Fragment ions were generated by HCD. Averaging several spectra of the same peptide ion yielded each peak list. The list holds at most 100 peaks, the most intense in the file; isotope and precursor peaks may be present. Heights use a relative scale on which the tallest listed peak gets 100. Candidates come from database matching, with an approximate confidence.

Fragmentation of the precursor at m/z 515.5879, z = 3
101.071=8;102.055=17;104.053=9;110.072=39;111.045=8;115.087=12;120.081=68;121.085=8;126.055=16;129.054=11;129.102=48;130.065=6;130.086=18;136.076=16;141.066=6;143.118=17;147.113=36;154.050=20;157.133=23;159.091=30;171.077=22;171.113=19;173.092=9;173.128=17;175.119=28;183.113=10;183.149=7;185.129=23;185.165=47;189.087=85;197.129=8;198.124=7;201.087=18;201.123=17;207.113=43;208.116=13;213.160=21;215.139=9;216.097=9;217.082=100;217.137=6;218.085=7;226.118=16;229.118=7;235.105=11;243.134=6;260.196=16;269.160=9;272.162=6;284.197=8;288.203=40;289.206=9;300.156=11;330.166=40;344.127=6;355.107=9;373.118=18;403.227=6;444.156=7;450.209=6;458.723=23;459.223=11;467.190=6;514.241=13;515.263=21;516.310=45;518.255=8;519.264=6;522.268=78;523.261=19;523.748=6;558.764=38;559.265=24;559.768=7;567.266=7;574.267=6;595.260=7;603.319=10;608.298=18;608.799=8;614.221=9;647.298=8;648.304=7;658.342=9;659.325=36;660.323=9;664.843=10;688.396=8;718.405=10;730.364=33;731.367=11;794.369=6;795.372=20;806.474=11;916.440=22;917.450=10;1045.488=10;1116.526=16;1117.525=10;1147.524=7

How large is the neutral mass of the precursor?
Using (m/z − 1.00728) × 3, the mass is 1543.742 Da.

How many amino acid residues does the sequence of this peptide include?
Its length is 13 residues.

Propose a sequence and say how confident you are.
1) SELVAEWAHPYSR - almost certain, 99%

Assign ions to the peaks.
imm(E) (102.055); imm(H) (110.072); imm(Y) (136.076); imm(W) (159.091); y1 (175.119); a2 (189.087); b2 (217.082); b2 13C (218.085); int. LVA (284.197); int. VAE (300.156); b3 (330.166); y7-NH3++ (450.209); y7++ (458.723); y7++ 13C (459.223); y4 (522.268); y9++ (558.764); y9++ 13C (559.265); y9++ 13C2 (559.768); y10++ (608.298); y10++ 13C (608.799); y5 (659.325); y5 13C (660.323); y11++ (664.843); y6 (730.364); y6 13C (731.367); y7 (916.440); y7 13C (917.450); y8 (1045.488); y9 (1116.526); y9 13C (1117.525)

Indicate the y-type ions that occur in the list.
y1, y4, y5, y6, y7, y8, y9, y10 and y11.

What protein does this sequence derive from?
Glycine dehydrogenase (decarboxylating) (gcvP, P33195), residues 905 to 917.

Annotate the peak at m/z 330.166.
At m/z 330.166: b3, corresponding to the first 3 residues (SEL), charge 1+.